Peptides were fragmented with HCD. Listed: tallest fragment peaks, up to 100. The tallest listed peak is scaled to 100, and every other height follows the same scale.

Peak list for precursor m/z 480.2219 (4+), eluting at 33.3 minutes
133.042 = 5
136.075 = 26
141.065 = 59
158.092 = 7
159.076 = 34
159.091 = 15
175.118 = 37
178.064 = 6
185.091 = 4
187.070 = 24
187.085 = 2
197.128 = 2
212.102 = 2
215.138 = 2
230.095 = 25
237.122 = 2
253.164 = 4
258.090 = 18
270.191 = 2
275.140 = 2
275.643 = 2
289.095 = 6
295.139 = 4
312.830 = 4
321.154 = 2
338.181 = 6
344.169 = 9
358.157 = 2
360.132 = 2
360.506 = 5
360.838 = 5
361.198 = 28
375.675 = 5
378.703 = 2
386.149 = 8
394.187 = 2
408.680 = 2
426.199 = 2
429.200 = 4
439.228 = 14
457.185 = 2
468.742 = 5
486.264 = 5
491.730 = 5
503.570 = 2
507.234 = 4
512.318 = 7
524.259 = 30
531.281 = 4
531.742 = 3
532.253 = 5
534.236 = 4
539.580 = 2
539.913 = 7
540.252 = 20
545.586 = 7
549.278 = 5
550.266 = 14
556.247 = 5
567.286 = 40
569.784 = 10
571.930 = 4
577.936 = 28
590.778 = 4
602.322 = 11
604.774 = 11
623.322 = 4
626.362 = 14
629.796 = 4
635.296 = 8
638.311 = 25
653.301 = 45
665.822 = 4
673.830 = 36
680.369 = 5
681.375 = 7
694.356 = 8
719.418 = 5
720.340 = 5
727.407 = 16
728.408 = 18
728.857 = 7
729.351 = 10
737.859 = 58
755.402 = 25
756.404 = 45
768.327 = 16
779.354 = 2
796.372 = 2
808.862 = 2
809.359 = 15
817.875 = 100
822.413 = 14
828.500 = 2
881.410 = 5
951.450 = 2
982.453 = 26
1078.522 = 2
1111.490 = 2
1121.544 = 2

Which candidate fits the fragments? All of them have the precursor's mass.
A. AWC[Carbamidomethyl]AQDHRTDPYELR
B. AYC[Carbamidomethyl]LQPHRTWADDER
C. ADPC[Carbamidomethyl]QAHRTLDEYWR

The answer is ADPC[Carbamidomethyl]QAHRTLDEYWR, option C. The matched b and y ions number 1 for A, 1 for B and 16 for C.

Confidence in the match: near certain
What each peak is:
- 175.118: y1
- 361.198: y2
- 524.259: y3
- 653.301: y4
- 768.327: y5
- 881.410: y6
- 982.453: y7
- 491.730: y7++
- 569.784: y8++
- 638.311: y9++
- 673.830: y10++
- 737.859: y11++
- 817.875: y12++
- 545.586: y12+++
- 577.936: y13+++
- 187.070: b2
- 158.092: y1-NH3
- 344.169: y2-NH3
- 507.234: y3-NH3
- 635.296: y4-H2O
- 629.796: y9-NH3++
- 728.857: y11-H2O++
- 729.351: y11-NH3++
- 808.862: y12-H2O++
- 809.359: y12-NH3++
- 159.076: a2
- 197.128: int. TL-H2O
- 215.138: int. TL
- 230.095: int. PC[Carbamidomethyl]-CO
- 258.090: int. PC[Carbamidomethyl]
- 289.095: int. C[Carbamidomethyl]Q
- 358.157: int. LDE
- 360.132: int. C[Carbamidomethyl]QA
- 386.149: int. PC[Carbamidomethyl]Q
- 457.185: int. PC[Carbamidomethyl]QA
- 486.264: int. RTLD
- 133.042: immonium C(cam)
- 136.075: immonium Y
- 159.091: immonium W